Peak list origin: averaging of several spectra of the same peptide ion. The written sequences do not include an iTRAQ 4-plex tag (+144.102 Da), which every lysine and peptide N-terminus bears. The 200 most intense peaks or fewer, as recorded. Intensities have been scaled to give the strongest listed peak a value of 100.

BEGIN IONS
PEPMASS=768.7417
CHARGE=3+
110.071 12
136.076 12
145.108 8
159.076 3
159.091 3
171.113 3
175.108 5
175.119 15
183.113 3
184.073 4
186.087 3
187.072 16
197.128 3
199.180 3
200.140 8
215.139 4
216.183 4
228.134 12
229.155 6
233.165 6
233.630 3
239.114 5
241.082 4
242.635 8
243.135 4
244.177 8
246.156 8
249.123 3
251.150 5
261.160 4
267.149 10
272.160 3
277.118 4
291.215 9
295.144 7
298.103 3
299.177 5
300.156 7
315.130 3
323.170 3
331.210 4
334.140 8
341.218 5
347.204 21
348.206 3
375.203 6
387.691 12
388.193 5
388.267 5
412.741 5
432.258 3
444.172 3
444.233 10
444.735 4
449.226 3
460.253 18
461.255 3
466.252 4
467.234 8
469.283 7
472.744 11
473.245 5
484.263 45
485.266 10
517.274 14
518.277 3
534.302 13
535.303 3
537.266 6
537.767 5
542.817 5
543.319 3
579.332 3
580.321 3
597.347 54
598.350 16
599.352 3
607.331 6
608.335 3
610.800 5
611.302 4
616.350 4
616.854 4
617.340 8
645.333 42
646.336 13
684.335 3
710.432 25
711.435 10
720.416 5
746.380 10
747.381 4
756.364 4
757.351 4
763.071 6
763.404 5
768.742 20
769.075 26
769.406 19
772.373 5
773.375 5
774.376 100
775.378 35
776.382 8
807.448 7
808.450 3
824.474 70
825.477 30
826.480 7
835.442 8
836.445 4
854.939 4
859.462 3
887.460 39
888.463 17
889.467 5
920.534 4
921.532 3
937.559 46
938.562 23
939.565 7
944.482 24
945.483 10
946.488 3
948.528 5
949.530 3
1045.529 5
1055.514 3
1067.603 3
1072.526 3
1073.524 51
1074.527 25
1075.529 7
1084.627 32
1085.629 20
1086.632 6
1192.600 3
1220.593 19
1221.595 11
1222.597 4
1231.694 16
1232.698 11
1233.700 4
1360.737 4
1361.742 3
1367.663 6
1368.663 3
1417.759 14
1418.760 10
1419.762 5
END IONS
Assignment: VSEGQEIGEFFLNIIHTAR
P(correct): 99%
Calculated monoisotopic mass: 2303.2032 Da; Explained intensity: 88%; Backbone bonds with an ion: 18 of 18; Stretches of unproven order: none
Assigned peaks: y1 +R (175.119) | y2 +A (246.156) | y3 +T (347.204) | y4 +H (484.263) | y4^2 (242.635) | y5 +I (597.347) | y5^2 (299.177) | y6 +I (710.432) | y7 +N (824.474) | y7^2 (412.741) | y8 +L (937.559) | y8^2 (469.283) | y9 +F (1084.627) | y9^2 (542.817) | y10 +F (1231.694) | y10^2 (616.350) | y11 +E (1360.737) | y12 +G (1417.759) | b1 +V (244.177) | b2 +S (331.210) | b3 +E (460.253) | b4 +G (517.274) | b5 +Q (645.333) | b6 +E (774.376) | b7 +I (887.460) | b8 +G (944.482) | b9 +E (1073.524) | b10 +F (1220.593) | b11 +F (1367.663) | y4-H2O (466.252) | y4-NH3 (467.234) | y4-H2O^2 (233.630) | y5-H2O (579.332) | y5-NH3 (580.321) | y7-NH3 (807.448) | y8-NH3 (920.534) | y9-NH3 (1067.603) | y9-NH3^2 (534.302) | b6-H2O (756.364) | b6-NH3 (757.351) | b9-H2O (1055.514) | a1 (216.183) | a3 (432.258) | a5 (617.340) | a6 (746.380) | a7 (859.462) | a9 (1045.529) | a10 (1192.600) | parent-NH3^3 (763.071) | parent^3 (768.742) | int(EG-CO) (159.076) | int(IG) (171.113) | int(GQ) (186.087) | int(EG) (187.072) | int(LN-CO) (200.140) | int(EI-CO) (215.139) | int(LN) (228.134) | int(FL-CO) (233.165) | int(HT) (239.114) | int(EI) (243.135) | int(EF-CO) (249.123) | int(IH) (251.150) | int(FL) (261.160) | int(FF-CO) (267.149) | int(EF) (277.118) | int(FF) (295.144) | int(EIG) (300.156) | int(EGQ) (315.130) | int(GEF) (334.140) | int(LNI) (341.218) | int(FLN) (375.203) | int(EGQE) (444.172) | int(EFFL) (537.266) | H immonium (110.071) | tag ion (145.108) | y3 iso1 (348.206) | b3 iso1 (461.255) | y4 iso1 (485.266) | b4 iso1 (518.277) | y9^2 iso1 (543.319) | y5 iso1 (598.350) | y5 iso2 (599.352) | y10^2 iso1 (616.854) | b5 iso1 (646.336) | y6 iso1 (711.435) | a6 iso1 (747.381) | parent-NH3^3 iso1 (763.404) | parent^3 iso1 (769.075) | parent^3 iso2 (769.406) | b6 iso1 (775.378) | b6 iso2 (776.382) | y7-NH3 iso1 (808.450) | y7 iso1 (825.477) | y7 iso2 (826.480) | b7 iso1 (888.463) | b7 iso2 (889.467) | y8-NH3 iso1 (921.532) | y8 iso1 (938.562) | y8 iso2 (939.565) | b8 iso1 (945.483) | b8 iso2 (946.488) | b9 iso1 (1074.527) | b9 iso2 (1075.529) | y9 iso1 (1085.629) | y9 iso2 (1086.632) | b10 iso1 (1221.595) | b10 iso2 (1222.597) | y10 iso1 (1232.698) | y10 iso2 (1233.700) | y11 iso1 (1361.742) | b11 iso1 (1368.663) | y12 iso1 (1418.760) | y12 iso2 (1419.762)

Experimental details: The sample was prepared from Plasmodium falciparum. Ions fragmented via HCD.